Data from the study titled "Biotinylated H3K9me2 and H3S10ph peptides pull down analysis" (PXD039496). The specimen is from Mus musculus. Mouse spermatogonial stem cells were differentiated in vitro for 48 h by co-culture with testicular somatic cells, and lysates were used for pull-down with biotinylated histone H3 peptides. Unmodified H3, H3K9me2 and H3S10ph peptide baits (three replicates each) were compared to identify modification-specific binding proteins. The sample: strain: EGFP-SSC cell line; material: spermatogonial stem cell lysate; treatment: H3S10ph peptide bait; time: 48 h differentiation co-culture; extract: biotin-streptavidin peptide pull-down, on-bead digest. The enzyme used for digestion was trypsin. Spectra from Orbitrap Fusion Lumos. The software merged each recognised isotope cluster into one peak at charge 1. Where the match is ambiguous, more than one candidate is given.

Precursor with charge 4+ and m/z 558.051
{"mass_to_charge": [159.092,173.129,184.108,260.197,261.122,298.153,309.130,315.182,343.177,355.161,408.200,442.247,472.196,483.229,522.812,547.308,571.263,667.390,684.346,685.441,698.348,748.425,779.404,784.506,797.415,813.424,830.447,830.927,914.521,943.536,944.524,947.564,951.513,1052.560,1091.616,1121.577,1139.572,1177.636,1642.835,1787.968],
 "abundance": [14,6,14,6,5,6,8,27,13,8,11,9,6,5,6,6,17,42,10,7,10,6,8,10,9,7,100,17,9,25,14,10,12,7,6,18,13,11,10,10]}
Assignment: (+57.02)-VWVKPGAEQSFLYGNHVLK
Confidence: long shot, 35%
Neutral mass: 2228.175 Da
Identified fragments: y2+ at 260.197, y7+ at 830.447, y8+ at 943.536, y8+++ at 315.182, y10+ at 1177.636, y16+ at 1787.968, b2+ at 343.177, b3+ at 442.247, b5+ at 667.390, b9+ at 1052.560, b10+ at 1139.572, y7-NH3+ at 813.424, y15-NH3+ at 1642.835, b10-H2O+ at 1121.577, internal GNH at 309.130, internal PGAE at 355.161, internal GNHV at 408.200, internal YGNH at 472.196, immonium W at 159.092